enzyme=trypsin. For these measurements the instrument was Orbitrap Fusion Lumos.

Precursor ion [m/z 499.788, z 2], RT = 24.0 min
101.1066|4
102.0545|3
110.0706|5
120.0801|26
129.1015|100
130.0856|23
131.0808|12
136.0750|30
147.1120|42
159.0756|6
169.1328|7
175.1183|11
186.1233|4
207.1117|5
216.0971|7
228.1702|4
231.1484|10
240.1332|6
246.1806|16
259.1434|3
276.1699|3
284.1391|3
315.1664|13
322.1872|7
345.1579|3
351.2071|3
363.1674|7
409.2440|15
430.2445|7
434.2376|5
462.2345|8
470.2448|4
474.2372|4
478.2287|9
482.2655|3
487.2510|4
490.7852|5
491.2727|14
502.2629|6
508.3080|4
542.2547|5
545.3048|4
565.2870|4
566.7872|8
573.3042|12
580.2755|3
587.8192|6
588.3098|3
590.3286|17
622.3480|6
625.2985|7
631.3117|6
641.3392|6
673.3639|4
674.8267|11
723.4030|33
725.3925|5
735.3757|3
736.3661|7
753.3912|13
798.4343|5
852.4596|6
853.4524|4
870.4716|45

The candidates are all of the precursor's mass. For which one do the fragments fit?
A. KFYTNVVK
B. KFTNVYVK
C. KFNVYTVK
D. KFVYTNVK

It's B: KFTNVYVK. Count the b and y ions that match: 7 for A, 11 for B, 7 for C and 7 for D.

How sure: near certain
Ion assignments: a1 101.1066; immonium F 120.0801; y1-H2O 129.1015; y1-NH3 130.0856; immonium Y 136.0750; y1 147.1120; int TN 216.0971; y2-H2O 228.1702; y2 246.1806; b2-NH3 259.1434; b2 276.1699; int TNV 315.1664; int FTN-H2O 345.1579; int FTN 363.1674; y3 409.2440; int FTNV 462.2345; b4-NH3 474.2372; int TNVY 478.2287; precursor-H2O 2+ 490.7852; precursor-NH3 2+ 491.2727; y4 508.3080; b5-NH3 573.3042; b5 590.3286; y5 622.3480; y6 723.4030; a6 725.3925; b6-H2O 735.3757; b6-NH3 736.3661; b6 753.3912; b7 852.4596; y7 870.4716